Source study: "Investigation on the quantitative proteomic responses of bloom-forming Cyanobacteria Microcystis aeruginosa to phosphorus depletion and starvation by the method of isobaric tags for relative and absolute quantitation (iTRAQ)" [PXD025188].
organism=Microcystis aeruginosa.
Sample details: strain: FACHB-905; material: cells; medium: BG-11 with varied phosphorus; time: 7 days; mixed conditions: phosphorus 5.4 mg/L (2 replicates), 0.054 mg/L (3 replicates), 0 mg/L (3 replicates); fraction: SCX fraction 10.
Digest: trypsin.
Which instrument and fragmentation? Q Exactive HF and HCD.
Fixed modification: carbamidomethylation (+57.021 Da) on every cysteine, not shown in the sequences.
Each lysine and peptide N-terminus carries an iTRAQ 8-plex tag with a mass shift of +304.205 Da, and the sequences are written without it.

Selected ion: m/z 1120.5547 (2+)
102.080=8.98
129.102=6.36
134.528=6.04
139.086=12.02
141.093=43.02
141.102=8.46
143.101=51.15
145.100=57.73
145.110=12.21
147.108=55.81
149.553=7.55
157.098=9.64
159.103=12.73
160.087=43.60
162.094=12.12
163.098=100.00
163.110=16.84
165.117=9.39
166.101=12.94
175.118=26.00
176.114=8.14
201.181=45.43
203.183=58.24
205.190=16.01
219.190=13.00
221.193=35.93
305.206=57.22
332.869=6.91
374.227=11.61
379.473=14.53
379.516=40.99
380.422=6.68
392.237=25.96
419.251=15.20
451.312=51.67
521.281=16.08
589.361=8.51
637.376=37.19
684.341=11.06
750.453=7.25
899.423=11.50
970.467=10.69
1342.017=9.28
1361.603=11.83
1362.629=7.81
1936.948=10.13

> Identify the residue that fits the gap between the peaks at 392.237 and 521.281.
The residue mass of glutamate (E) is 129.043, which matches the gap of 129.044.

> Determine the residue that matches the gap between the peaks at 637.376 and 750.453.
gap=113.077; residue=leucine or isoleucine (L/I); residue mass=113.084

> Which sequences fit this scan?
SEYSQAEFDEIGEK [confident]

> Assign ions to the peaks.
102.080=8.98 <n/a>
129.102=6.36 <n/a>
134.528=6.04 <n/a>
139.086=12.02 <n/a>
141.093=43.02 <n/a>
141.102=8.46 <n/a>
143.101=51.15 <n/a>
145.100=57.73 <n/a>
145.110=12.21 <n/a>
147.108=55.81 <n/a>
149.553=7.55 <n/a>
157.098=9.64 <n/a>
159.103=12.73 <n/a>
160.087=43.60 <n/a>
162.094=12.12 <n/a>
163.098=100.00 <n/a>
163.110=16.84 <n/a>
165.117=9.39 <n/a>
166.101=12.94 <n/a>
175.118=26.00 <n/a>
176.114=8.14 <n/a>
201.181=45.43 <n/a>
203.183=58.24 <n/a>
205.190=16.01 <n/a>
219.190=13.00 <n/a>
221.193=35.93 <n/a>
305.206=57.22 <n/a>
332.869=6.91 <n/a>
374.227=11.61 <n/a>
379.473=14.53 <n/a>
379.516=40.99 <n/a>
380.422=6.68 <n/a>
392.237=25.96 <b1>
419.251=15.20 <n/a>
451.312=51.67 <y1>
521.281=16.08 <b2>
589.361=8.51 <n/a>
637.376=37.19 <y3>
684.341=11.06 <b3>
750.453=7.25 <y4>
899.423=11.50 <b5>
970.467=10.69 <b6>
1342.017=9.28 <n/a>
1361.603=11.83 <b9>
1362.629=7.81 <n/a>
1936.948=10.13 <n/a>

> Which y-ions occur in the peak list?
y1, y3 and y4.

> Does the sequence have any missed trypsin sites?
Missed sites: 0.

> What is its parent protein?
4-hydroxy-3-methylbut-2-en-1-yl diphosphate synthase (ferredoxin) (ispG, B0JJJ8), residues 141 to 154.

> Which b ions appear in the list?
b1, b2, b3, b5, b6 and b9.